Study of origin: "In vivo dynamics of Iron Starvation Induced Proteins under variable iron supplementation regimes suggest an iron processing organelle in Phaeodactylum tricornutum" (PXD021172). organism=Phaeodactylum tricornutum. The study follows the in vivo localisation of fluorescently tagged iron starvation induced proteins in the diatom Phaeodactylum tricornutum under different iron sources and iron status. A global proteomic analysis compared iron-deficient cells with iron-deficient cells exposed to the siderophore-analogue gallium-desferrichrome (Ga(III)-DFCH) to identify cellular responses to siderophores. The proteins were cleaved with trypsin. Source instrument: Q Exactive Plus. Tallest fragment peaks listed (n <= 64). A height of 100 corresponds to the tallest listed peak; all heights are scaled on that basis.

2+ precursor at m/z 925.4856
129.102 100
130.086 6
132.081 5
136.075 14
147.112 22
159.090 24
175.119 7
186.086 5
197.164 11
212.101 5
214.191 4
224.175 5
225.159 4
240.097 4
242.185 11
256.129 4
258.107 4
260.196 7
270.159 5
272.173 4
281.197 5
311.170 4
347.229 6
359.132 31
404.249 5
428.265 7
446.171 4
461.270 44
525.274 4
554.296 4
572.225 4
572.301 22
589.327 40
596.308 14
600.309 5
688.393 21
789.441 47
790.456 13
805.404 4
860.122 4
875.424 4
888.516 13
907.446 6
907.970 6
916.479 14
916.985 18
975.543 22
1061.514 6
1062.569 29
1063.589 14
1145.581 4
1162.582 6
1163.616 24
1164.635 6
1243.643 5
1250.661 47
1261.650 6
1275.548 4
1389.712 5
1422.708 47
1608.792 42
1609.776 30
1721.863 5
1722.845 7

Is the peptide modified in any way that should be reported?
Yes. What should be reported: carbamidomethylation on D4.

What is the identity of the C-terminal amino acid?
The residue is lysine (K).

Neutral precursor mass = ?
Multiplying (m/z − 1.00728) by 2 gives a neutral mass of 1848.957 Da.

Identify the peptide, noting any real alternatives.
KIWD(+57.02)STSSVTVQGGSLK
Chance of being right: 90%

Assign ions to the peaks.
129.102 (y1-H2O+); 1422.708 (y14+); 1250.661 (y13+); 789.441 (y8+); 461.270 (y5+); 1608.792 (y15+); 589.327 (y6+); 359.132 (int. WD(+57.02)); 1062.569 (y11+); 159.090 (immonium W); 1163.616 (y12+); 572.301 (y6-NH3+); 975.543 (y10+); 147.112 (y1+); 688.393 (y7+); 916.985 (precursor-NH3++); 916.479 (precursor-H2O++); 888.516 (y9+); 242.185 (b2+); 260.196 (y2+); 428.265 (b3+); 1261.650 (b11+); 347.229 (y3+); 130.086 (y1-NH3+); 1162.582 (b10+); 1061.514 (b9+); 1721.863 (y16+); 1389.712 (b12+); 404.249 (y4+); 600.309 (b4+); 186.086 (int. QG); 224.175 (b2-H2O+); 1243.643 (b11-H2O+); 225.159 (b2-NH3+); 214.191 (a2+); 875.424 (b7+)

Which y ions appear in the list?
y1, y2, y3, y4, y5, y6, y7, y8, y9, y10, y11, y12, y13, y14, y15 and y16.

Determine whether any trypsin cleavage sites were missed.
1: after K1.

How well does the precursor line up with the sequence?
Theoretical m/z = 925.4863, thus error = -0.8 ppm.